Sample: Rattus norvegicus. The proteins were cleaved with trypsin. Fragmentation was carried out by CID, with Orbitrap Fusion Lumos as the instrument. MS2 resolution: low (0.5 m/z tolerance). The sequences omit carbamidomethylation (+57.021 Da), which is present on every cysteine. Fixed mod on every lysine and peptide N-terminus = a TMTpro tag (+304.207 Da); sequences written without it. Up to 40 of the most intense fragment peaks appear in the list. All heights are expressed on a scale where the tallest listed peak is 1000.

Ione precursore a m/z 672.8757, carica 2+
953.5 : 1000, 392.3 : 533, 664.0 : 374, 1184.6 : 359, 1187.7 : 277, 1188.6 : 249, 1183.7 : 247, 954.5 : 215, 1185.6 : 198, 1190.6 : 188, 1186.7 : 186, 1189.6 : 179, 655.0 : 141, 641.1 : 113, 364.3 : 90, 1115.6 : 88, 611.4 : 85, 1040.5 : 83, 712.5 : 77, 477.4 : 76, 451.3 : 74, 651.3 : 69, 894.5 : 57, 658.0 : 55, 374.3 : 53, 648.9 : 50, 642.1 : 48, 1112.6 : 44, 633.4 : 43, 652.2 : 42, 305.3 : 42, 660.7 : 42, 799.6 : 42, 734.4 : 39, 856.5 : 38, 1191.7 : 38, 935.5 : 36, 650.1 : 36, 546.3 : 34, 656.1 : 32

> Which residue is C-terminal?
That is lysine (K).

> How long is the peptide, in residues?
Residues: 7.

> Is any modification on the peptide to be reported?
No, there is none to report.

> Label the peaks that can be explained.
- 451.3: y1+
- 611.4: y2+
- 712.5: y3+
- 799.6: y4+
- 856.5: y5+
- 953.5: y6+
- 477.4: y6++
- 392.3: b1+
- 546.3: b3+
- 633.4: b4+
- 734.4: b5+
- 894.5: b6+
- 935.5: y6-H2O+
- 364.3: a1+
- 664.0: p-H2O++
- 954.5: y6+ M+1

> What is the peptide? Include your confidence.
1. SPGSTCK: secure

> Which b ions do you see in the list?
b1, b3, b4, b5 and b6.